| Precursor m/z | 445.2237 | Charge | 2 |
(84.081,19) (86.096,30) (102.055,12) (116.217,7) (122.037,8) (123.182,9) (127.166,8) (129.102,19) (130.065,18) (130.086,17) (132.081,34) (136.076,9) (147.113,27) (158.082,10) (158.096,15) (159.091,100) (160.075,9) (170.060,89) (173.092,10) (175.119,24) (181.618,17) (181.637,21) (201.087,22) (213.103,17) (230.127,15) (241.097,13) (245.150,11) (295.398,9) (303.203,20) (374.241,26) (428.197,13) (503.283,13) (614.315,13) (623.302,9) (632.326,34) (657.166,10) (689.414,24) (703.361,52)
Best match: WAEEAGVK (confidence 99%)
Calculated mass: 888.4341 Da | Precursor mass error: -1.4 ppm | Intensity explained: 45% | Bond coverage: 6 of 7 | Order not shown by the fragments: G6-V7
What each peak is:
84.081	imm. K-NH3
102.055	imm. E
129.102	y1-H2O
130.086	y1-NH3
147.113	y1
159.091	imm. W
230.127	a2
303.203	y3
374.241	y4
503.283	y5
614.315	y6-H2O
632.326	y6
703.361	y7

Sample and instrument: The sample originates from Arabidopsis thaliana. The sample: genotype: DCS3 overexpression (HA tag); treatment: immunoprecipitation bait DCS3 (HA tag). Enzyme used for proteolysis: trypsin. The instrument was Orbitrap Fusion, and the fragmentation method was HCD.